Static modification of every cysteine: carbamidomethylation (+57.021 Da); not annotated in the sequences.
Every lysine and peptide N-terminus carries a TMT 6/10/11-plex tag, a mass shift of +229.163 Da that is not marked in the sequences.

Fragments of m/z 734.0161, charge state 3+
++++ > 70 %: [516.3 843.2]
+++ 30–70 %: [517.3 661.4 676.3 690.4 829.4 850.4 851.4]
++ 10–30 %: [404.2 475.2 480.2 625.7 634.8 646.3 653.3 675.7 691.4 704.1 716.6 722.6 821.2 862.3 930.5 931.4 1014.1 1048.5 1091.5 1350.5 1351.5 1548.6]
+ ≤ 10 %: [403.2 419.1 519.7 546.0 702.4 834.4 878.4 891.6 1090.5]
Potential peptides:
* SYPLCPYCYNHPPFR - firm, 99%
Molecular formula: C99[13C]4H143N24[15N]O25S2; Cleavages seen: 8 of 14; Taxon: Homo sapiens
Identified fragments:
419.1  y3
516.3  y4
653.3  y5
930.5  y7
1090.5  y8
546.0  y8^2
1350.5  y10
675.7  y10^2
480.2  b2
690.4  b4
850.4  b5
843.2  b11^2
891.6  b12^2
931.4  b13-NH3^2 or b13-H2O^2
517.3  y4+i
691.4  b4+i
851.4  b5+i

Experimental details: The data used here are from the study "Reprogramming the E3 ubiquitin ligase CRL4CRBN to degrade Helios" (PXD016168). The material is from Homo sapiens. Conditions of this sample: run type: fraction series; strain: Jurkat; material: cells; health: T-cell acute lymphoblastic leukemia cell line; time: 4 hours; tmt channels: vehicle (DMSO) x3, ALV1 1 µM, ALV2 1 µM; fraction: 1. Proteins were proteolysed with trypsin. Instrument: Orbitrap Fusion Lumos (fragmentation by CID). Low-resolution MS/MS; allow 0.5 m/z on fragment masses.